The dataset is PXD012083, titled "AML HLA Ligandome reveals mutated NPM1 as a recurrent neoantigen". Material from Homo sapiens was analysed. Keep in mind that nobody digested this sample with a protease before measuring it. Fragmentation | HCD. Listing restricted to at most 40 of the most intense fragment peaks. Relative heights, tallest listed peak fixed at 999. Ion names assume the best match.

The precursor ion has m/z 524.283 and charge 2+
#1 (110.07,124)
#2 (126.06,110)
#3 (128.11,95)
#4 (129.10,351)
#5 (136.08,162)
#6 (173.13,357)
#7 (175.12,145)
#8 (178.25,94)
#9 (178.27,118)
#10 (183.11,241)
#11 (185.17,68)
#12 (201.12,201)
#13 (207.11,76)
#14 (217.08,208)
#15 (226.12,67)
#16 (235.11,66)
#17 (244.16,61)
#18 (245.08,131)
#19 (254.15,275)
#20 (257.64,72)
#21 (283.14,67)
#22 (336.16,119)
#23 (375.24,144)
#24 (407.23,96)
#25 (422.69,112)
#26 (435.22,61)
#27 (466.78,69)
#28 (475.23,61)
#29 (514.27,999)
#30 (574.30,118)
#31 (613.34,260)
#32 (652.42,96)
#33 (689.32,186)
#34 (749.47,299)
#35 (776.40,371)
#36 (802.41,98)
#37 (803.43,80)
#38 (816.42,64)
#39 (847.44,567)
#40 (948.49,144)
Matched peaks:
175.12: y1 +R
514.27: y5
257.64: y5(2+)
613.34: y6 +V
776.40: y7 +Y
847.44: y8 +A
948.49: y9 +T
201.12: b2 +VT
435.22: b4 +AY
816.42: b8
183.11: b2-H2O
254.15: b3-H2O
173.13: a2
244.16: a3
407.23: a4
283.14: int. PNA
136.08: imm. Y
Candidate sequences: {"VTAYVPNAGR": 0.99}
Mods: none
Explained intensity: 59%
Cleavages seen: 7 of 9
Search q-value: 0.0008